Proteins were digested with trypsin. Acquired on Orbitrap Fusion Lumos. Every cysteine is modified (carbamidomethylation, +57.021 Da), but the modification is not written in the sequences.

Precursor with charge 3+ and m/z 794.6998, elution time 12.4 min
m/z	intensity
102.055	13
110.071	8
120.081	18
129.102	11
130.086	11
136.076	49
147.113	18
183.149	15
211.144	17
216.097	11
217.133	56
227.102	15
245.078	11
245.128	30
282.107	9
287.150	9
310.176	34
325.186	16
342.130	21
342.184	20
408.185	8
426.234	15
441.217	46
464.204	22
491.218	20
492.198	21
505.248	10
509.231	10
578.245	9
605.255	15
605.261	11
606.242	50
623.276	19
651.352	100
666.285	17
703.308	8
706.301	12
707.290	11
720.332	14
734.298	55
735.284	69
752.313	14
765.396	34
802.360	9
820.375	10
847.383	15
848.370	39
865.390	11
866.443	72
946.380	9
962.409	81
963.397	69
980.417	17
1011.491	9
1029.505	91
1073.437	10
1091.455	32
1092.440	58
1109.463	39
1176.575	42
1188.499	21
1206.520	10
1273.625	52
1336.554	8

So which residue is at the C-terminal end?
Lysine, i.e. K.

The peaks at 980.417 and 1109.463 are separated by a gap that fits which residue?
For a gap of 129.046, the match is glutamate (E), with residue mass 129.043.

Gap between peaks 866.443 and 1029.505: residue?
That is a gap of 163.062, so it matches tyrosine (Y) (residue mass 163.063).

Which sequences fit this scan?
QWGHNELDEPFYTNPIMYK
Reliability: high, 99%
Lower-ranked matches: none close

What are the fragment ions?
651.352 y5 | 1029.505 y8 | 962.409 b8-18 | 866.443 y7 | 735.284 b6-17 | 963.397 b8-17 | 1092.440 b9-17 | 217.133 int. PF-28 | 734.298 b6-18 | 1273.625 y10 | 606.242 b5-17 | 136.076 imm Y | 441.217 y3 | 1176.575 y9 | 848.370 b7-17 | 1109.463 b9 | 310.176 y2 | 765.396 y6 | 1091.455 b9-18 | 245.128 int. PF | 342.130 int. DEP | 492.198 b4-17 | 1188.499 b10-18 | 491.218 b4-18 | 342.184 int. PIM | 120.081 imm F | 147.113 y1 | 980.417 b8 | 211.144 int. PI | 325.186 int. NPI | 426.234 int. TNPI | 183.149 int. PI-28 | 847.383 b7-18 | 605.255 b5-18 | 227.102 int. EP | 720.332 int. PFYTNP | 752.313 b6 | 102.055 imm E | 129.102 y1-18 | 245.078 int. DE | 865.390 b7 | 216.097 int. TN | 130.086 y1-17 | 505.248 int. PIMY | 1206.520 b10 | 1011.491 y8-18 | 287.150 a2 | 1336.554 b11-17 | 110.071 imm H